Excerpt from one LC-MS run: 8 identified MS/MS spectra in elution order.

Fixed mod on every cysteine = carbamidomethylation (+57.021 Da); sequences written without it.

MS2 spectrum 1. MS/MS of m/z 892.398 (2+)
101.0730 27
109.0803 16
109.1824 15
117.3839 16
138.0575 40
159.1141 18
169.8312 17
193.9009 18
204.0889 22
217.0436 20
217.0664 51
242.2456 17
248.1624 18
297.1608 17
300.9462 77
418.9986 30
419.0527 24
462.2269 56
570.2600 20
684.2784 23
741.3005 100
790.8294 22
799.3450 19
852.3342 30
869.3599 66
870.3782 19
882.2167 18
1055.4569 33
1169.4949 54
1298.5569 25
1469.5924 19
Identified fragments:
ion	m/z
y2	248.1624
y5	684.2784
y6	741.3005
y7	869.3599
y9	1055.4569
y10	1169.4949
y11	1298.5569
y13	1469.5924
y14^2+	799.3450
y7-17	852.3342
y14-17^2+	790.8294
b3-18	297.1608
a2	159.1141
Imm-Q	101.0730
Proposed sequence: VSQGNENSVQGCEM[+15.9949]TK, probability 0.99

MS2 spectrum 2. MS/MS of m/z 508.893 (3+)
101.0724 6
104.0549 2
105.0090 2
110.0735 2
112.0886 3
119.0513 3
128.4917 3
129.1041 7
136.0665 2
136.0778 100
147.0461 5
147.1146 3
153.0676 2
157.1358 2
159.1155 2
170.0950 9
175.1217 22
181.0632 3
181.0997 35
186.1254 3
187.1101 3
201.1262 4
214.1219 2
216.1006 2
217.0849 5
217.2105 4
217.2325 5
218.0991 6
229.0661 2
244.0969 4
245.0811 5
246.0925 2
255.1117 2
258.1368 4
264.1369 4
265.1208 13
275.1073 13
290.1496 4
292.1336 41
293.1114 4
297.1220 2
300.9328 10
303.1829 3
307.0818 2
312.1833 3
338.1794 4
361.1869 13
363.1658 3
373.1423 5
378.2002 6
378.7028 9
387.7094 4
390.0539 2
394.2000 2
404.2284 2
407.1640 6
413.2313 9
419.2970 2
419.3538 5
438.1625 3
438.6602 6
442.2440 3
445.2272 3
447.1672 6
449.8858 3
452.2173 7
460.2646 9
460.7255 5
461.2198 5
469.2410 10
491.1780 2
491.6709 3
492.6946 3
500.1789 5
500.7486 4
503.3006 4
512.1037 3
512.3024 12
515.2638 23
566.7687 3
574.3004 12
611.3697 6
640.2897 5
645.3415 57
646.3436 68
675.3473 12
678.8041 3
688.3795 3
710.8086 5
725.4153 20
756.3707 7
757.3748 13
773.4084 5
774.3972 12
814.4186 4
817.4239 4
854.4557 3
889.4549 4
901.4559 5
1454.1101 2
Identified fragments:
ion	m/z
y1	175.1217
y4	503.3006
y6	675.3473
y6^2+	338.1794
y7^2+	387.7094
y8	889.4549
y8^2+	445.2272
y10^2+	566.7687
y11^2+	640.2897
b2	246.0925
y7-17	757.3748
y7-18^2+	378.7028
y9-18^2+	500.7486
b2-17	229.0661
a2	218.0991
Imm-M	104.0549
Imm-R-17	112.0886
Proposed sequence: NMM[+15.9949]NEDVGDEAKR, probability 0.90

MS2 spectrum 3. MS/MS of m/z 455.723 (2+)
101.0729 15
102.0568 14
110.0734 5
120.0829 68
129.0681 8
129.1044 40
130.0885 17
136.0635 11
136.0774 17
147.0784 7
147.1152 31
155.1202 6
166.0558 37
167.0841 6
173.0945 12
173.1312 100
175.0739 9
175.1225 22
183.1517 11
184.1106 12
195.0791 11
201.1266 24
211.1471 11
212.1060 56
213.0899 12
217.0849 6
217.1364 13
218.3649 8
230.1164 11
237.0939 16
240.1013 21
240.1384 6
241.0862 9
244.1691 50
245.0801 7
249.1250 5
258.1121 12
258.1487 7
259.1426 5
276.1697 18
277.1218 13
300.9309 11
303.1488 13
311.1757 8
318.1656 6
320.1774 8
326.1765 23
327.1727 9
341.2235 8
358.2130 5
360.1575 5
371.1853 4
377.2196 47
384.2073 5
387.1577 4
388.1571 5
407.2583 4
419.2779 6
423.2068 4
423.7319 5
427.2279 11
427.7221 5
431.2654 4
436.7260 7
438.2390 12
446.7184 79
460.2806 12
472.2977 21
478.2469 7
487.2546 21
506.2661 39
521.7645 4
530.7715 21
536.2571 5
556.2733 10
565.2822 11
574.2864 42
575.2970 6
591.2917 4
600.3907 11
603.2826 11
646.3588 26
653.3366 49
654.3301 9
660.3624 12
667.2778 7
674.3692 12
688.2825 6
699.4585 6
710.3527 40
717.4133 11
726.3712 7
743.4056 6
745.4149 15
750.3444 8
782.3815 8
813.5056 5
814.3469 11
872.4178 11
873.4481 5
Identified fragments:
ion	m/z
y1	175.1225
y2	276.1697
y3	377.2196
y4	506.2661
y5	653.3366
y5^2+	327.1727
y6	782.3815
b2	258.1121
y2-17	259.1426
y5-18^2+	318.1656
b2-18	240.1013
b2-17	241.0862
b3-17	388.1571
a1	101.0729
a2	230.1164
prec-18^2+	446.7184
Imm-E	102.0568
Imm-F	120.0829
Proposed sequence: QEFETTR, probability 0.99

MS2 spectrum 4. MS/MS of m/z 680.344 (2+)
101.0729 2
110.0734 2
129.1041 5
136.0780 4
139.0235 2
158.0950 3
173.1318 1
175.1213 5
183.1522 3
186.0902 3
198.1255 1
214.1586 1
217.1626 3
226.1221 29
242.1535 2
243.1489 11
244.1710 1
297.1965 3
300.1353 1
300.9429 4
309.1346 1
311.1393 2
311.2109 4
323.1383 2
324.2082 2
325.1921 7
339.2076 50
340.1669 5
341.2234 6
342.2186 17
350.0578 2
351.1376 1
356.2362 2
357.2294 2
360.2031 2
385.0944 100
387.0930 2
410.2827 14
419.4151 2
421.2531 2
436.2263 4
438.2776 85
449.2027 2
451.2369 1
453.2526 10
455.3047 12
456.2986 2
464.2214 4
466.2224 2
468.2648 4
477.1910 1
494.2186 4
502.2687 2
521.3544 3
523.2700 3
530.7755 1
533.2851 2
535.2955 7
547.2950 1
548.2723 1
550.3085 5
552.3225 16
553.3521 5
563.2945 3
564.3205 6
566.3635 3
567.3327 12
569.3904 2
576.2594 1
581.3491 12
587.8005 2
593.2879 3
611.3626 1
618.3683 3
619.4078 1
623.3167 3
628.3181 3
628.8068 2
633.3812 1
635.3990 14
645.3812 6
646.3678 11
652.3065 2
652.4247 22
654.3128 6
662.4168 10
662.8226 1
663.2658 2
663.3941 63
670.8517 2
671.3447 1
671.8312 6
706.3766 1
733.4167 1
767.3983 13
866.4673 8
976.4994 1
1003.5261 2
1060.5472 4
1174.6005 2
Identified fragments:
ion	m/z
y1	175.1213
y3	360.2031
y4	523.2700
y5	654.3128
y6	767.3983
y7	866.4673
y8	1003.5261
y8^2+	502.2687
y9	1060.5472
y9^2+	530.7755
y10	1174.6005
y10^2+	587.8005
y11^2+	623.3167
b2	186.0902
b3	300.1353
b5	494.2186
b6	593.2879
b7	706.3766
b5-17	477.1910
b6-17	576.2594
a2	158.0950
a5	466.2224
prec-18^2+	671.3447
prec-17^2+	671.8312
Imm-H	110.0734
Imm-Y	136.0780
Proposed sequence: NANGHVLMYANR, probability 0.90

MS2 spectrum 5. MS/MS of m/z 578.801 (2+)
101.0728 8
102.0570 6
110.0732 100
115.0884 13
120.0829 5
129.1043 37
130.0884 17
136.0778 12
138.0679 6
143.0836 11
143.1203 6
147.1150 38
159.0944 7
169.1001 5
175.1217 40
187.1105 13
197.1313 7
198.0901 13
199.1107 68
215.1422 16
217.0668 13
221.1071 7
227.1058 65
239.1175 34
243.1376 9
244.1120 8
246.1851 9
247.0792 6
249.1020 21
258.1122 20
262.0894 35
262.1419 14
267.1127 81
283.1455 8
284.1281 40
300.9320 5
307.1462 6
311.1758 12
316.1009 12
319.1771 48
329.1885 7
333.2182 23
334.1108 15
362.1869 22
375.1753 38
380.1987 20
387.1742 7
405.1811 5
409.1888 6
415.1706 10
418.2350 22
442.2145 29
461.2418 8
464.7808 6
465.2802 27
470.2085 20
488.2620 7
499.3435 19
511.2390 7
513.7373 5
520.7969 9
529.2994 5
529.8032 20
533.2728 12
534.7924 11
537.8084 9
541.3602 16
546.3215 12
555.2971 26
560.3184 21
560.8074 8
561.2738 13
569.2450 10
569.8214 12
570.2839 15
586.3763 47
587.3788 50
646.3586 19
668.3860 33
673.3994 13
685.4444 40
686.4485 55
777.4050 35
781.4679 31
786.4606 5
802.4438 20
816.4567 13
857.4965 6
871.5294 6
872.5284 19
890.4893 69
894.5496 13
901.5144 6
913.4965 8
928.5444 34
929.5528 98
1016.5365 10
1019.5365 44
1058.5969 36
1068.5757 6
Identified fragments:
ion	m/z
y1	175.1217
y3	319.1771
y5	533.2728
y6	646.3586
y7	777.4050
y8	890.4893
y9	1019.5365
b2	267.1127
b3	380.1987
b4	511.2390
b2-18	249.1020
b3-18	362.1869
a2	239.1175
prec-17^2+	570.2839
Imm-E	102.0570
Imm-H	110.0732
Proposed sequence: HEIMLVDGSR, probability 0.99

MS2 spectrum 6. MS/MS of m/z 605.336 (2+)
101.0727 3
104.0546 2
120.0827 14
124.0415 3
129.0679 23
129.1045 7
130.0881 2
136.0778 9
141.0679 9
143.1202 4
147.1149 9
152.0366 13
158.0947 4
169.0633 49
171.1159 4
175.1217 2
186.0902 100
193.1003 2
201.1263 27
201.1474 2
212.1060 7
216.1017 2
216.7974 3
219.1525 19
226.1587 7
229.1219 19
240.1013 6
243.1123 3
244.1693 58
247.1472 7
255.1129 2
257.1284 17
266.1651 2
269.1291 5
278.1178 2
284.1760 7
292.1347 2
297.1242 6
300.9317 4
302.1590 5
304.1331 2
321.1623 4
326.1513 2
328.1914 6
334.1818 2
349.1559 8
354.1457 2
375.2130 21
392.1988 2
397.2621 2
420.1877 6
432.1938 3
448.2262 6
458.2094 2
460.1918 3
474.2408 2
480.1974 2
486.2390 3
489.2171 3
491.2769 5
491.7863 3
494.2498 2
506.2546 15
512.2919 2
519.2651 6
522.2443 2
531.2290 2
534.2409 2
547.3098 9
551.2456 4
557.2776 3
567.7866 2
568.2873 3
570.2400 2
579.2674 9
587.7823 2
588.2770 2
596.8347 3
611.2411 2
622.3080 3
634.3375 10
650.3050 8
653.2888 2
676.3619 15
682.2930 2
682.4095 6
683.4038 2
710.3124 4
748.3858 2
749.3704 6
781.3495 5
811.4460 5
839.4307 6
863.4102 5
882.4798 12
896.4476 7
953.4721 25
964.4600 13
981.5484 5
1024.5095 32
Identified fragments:
ion	m/z
y1	147.1149
y2	284.1760
y3	397.2621
y4	512.2919
y7	811.4460
y8	882.4798
y9	981.5484
y9^2+	491.2769
b2	229.1219
b3	328.1914
y1-18	129.1045
y1-17	130.0881
y2-18	266.1651
a2	201.1263
Proposed sequence: DIVAEGIDIHK, probability 0.90

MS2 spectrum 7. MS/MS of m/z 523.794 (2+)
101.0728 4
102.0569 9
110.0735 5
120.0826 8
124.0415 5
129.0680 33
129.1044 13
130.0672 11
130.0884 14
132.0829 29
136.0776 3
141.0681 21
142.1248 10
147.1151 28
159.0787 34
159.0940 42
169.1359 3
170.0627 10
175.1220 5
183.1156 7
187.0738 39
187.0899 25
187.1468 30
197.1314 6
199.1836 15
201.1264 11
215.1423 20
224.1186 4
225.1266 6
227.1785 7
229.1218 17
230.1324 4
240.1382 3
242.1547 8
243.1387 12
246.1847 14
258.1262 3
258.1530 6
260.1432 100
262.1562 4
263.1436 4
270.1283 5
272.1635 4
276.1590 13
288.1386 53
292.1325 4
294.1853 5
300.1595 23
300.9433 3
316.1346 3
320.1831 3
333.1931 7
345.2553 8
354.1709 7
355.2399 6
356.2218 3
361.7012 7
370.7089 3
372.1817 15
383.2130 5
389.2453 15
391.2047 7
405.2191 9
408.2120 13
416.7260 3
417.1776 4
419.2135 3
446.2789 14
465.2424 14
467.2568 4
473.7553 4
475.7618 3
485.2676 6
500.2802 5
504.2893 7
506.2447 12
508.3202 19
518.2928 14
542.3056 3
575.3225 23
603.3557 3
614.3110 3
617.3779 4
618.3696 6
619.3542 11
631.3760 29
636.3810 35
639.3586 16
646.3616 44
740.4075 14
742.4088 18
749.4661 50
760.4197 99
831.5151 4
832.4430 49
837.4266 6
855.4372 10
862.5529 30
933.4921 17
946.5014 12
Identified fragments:
ion	m/z
y1	175.1220
y2	262.1562
y3	333.1931
y4	446.2789
y5	575.3225
y6	646.3616
y7	832.4430
y7^2+	416.7260
y8	933.4921
b2	215.1423
y7-17^2+	408.2120
b2-18	197.1314
b3-18	383.2130
a2	187.1468
Imm-E	102.0569
Imm-W	159.0940
Proposed sequence: ITWAELASR, probability 0.99

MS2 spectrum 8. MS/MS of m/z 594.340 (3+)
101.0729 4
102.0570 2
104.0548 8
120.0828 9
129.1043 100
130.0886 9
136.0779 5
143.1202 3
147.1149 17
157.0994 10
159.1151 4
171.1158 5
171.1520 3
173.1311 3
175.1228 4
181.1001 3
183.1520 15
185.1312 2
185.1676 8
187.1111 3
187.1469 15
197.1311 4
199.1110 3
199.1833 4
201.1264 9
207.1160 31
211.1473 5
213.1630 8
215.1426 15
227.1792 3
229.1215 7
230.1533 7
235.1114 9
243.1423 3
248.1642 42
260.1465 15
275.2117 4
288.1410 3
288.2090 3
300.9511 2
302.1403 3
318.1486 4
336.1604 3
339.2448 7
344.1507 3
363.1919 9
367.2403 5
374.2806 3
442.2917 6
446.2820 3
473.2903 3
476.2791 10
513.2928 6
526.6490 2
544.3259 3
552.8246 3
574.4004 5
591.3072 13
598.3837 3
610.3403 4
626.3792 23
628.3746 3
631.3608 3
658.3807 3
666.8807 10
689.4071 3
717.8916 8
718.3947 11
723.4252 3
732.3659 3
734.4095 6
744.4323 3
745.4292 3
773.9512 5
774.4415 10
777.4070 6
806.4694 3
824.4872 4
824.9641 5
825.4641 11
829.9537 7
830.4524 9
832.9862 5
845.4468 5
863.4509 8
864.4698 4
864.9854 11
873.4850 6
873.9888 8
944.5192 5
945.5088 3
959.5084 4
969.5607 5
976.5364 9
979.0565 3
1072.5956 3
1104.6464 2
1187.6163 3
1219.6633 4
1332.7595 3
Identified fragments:
ion	m/z
y1	147.1149
y2	275.2117
y3	374.2806
y5	574.4004
y10	1104.6464
y10^2+	552.8246
y11	1219.6633
y11^2+	610.3403
y12	1332.7595
y12^2+	666.8807
y13^2+	723.4252
y14^2+	773.9512
b2	235.1114
b3	336.1604
y1-18	129.1043
y1-17	130.0886
b3-18	318.1486
b5-18	544.3259
a2	207.1160
Imm-Q	101.0729
Imm-F	120.0828
Proposed sequence: SFTILDSSDQLTVVKK, probability 0.99
Likely interfering peptide: GVMKPIPTLYRPLQSVDIDTK/4 at m/z 593.59, with b2 157.0994, y2 248.1642, b3 288.1410, y3 363.1919, y4 476.2791, b5 513.2928, y5 591.3072, b6 626.3792, y7 777.4070, b8 824.4872

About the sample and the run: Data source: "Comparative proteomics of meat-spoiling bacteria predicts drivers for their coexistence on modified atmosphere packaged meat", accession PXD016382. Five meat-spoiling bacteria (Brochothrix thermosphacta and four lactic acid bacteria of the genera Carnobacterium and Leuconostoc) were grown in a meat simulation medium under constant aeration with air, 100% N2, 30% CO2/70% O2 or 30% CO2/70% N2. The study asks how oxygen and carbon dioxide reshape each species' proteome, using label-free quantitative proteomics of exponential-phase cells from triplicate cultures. Conditions of this sample: material: bacterial cells; medium: meat simulation medium; time: exponential growth phase. Enzyme: trypsin. Instrument: Q Exactive HF-X, HCD.